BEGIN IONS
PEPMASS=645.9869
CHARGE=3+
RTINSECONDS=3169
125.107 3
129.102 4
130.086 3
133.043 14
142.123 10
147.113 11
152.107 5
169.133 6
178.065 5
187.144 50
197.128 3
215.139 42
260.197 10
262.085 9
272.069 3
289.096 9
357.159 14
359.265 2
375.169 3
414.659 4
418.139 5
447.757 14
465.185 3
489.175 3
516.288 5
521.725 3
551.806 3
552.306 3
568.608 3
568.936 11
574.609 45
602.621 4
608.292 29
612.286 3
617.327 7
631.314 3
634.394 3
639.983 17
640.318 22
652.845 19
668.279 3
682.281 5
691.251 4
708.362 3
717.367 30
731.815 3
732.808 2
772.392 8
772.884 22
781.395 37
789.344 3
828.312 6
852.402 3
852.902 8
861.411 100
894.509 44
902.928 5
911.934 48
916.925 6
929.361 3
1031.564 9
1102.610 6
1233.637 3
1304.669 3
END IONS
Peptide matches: {"LTC(cam)QEAMAHPYFQVLK": "99%"}
Monoisotopic mass: 1934.9383 Da
Precursor mass error: +0.3 ppm
Bond coverage: 13 of 15
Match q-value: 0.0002
Protein match: Casein kinase II subunit alpha (cka1, P40231)
Residues: 317-332
Measured neutral mass: 1934.939 Da
Assignments: 147.113: y1, 260.197: y2, 359.265: y3, 634.394: y5, 894.509: y7, 447.757: y7²⁺, 1031.564: y8, 516.288: y8²⁺, 1102.610: y9, 551.806: y9²⁺, 1233.637: y10, 617.327: y10²⁺, 652.845: y11²⁺, 717.367: y12²⁺, 781.395: y13²⁺, 861.411: y14²⁺, 574.609: y14³⁺, 911.934: y15²⁺, 608.292: y15³⁺, 215.139: b2, 375.169: b3, 521.725: b9²⁺, 789.344: b13²⁺, 129.102: y1-H2O, 130.086: y1-NH3, 708.362: y12-H2O²⁺, 772.392: y13-H2O²⁺, 772.884: y13-NH3²⁺, 852.402: y14-H2O²⁺, 852.902: y14-NH3²⁺, 902.928: y15-H2O²⁺, 197.128: b2-H2O, 357.159: b3-H2O, 187.144: a2, 639.983: parent-H2O³⁺, 262.085: TC(cam) internal, 289.096: C(cam)Q internal, 418.139: C(cam)QE internal, 489.175: C(cam)QEA internal, 133.043: imm(C(cam)), 552.306: y9²⁺ iso1, 640.318: parent-H2O³⁺ iso1

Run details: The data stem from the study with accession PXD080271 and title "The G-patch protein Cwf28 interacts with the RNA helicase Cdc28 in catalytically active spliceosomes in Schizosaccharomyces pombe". Species: Schizosaccharomyces pombe. The proteins had been digested by trypsin. Precursors were fragmented using HCD; instrument: LTQ Orbitrap Elite.